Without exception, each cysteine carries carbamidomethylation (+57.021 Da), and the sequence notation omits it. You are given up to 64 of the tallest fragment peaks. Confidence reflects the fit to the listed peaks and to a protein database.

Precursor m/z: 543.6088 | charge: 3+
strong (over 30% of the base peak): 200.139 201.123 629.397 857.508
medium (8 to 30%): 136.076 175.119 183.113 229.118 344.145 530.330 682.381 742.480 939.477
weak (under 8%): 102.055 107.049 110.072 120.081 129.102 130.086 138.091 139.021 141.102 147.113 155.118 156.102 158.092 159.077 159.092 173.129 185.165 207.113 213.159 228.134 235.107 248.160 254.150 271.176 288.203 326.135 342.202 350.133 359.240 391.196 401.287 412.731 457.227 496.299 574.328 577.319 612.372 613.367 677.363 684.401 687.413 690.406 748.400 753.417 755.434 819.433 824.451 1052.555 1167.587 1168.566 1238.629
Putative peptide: NLYADIDAAWHALR (prob. 99%)
Mods: none
Calculated mass: 1627.8107 Da
Precursor error: -3.8 ppm
Share of listed intensity explained: 32%
Bond coverage: 12 of 13
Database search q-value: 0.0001
Protein match: Abhydrolase domain containing 17A, depalmitoylase a isoform X1 (abhd17aa, A0AC58GEW4)
Taxon: Danio rerio
Order not shown by the fragments: N1-L2
Peaks accounted for:
| m/z | ion |
|---|---|
| 110.07 | imm(H) |
| 136.08 | imm(Y) |
| 158.09 | y1-NH3 |
| 159.09 | imm(W) |
| 175.12 | y1 |
| 200.14 | a2 |
| 228.13 | b2 |
| 271.18 | y2-NH3 |
| 288.20 | y2 |
| 344.15 | DID internal |
| 350.13 | YAD internal |
| 359.24 | y3 |
| 391.20 | b3 |
| 412.73 | y7++ |
| 496.30 | y4 |
| 682.38 | y5 |
| 753.42 | y6 |
| 824.45 | y7 |
| 939.48 | y8 |
| 1052.56 | y9 |
| 1167.59 | y10 |
| 1238.63 | y11 |

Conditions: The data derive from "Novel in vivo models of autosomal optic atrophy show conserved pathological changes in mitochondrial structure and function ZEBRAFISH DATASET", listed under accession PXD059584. The sample originates from Danio rerio. The sample: material: larval heads. Proteolysis: trypsin. Acquisition instrument: Q Exactive. Charge deconvolution was applied to those fragments whose charge was readable.